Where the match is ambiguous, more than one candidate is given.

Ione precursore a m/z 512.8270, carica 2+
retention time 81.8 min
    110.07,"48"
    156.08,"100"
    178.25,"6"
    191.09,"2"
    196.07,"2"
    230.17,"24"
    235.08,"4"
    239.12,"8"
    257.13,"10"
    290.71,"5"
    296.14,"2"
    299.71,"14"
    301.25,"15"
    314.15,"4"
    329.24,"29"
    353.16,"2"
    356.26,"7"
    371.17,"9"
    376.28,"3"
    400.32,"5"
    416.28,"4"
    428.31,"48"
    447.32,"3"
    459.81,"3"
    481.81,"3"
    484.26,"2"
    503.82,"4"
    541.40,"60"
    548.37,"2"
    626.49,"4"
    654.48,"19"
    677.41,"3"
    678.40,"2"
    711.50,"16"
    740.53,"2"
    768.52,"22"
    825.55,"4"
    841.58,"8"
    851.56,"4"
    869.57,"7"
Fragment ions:
m/z 156.08: y1
m/z 257.13: y2
m/z 314.15: y3
m/z 371.17: y4
m/z 484.26: y5
m/z 329.24: b1
m/z 428.31: b2
m/z 541.40: b3
m/z 654.48: b4
m/z 711.50: b5
m/z 768.52: b6
m/z 869.57: b7
m/z 239.12: y2-18
m/z 296.14: y3-18
m/z 353.16: y4-18
m/z 678.40: y7-18
m/z 851.56: b7-18
m/z 301.25: a1
m/z 400.32: a2
m/z 626.49: a4
m/z 740.53: a6
m/z 841.58: a7
m/z 503.82: precursor-18(2+)
m/z 110.07: Imm-H
m/z 230.17: whole tag
Proposed peptide: [+229.1629]-VVLIGGTH
Probability correct: 0.99
Monoisotopic mass: 1023.6280 Da | Error: +11.2 ppm | Share of listed intensity explained: 88% | Backbone bonds with an ion: 7 of 7 | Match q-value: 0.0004 | Precursor neutral mass: 1023.639 Da | Residues whose order the peaks leave open: none

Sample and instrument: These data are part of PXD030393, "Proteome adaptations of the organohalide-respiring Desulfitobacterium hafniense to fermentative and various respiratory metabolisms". The sample is from Desulfitobacterium hafniense DCB-2. Sample conditions: strain: DCB-2; material: cells; extract: OFF-Gel peptide fraction; fraction: 10. Proteolysis: trypsin. MS instrument: Orbitrap Fusion Lumos | fragmentation: HCD.